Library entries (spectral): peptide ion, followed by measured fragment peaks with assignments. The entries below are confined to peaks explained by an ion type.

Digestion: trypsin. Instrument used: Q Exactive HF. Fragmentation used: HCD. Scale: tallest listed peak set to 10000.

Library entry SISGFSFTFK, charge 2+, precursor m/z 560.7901
```
120.081 <1493> = immonium F
129.102 <4422> = y1-H2O
130.086 <496> = y1-NH3
147.113 <719> = y1
173.129 <10000> = a2
201.124 <1762> = b2
294.182 <415> = y2
395.234 <1014> = y3
542.303 <394> = y4
629.337 <845> = y5
776.403 <410> = y6
833.422 <936> = y7
902.444 <342> = y8-H2O
920.454 <4797> = y8
```
Confidence: 0.99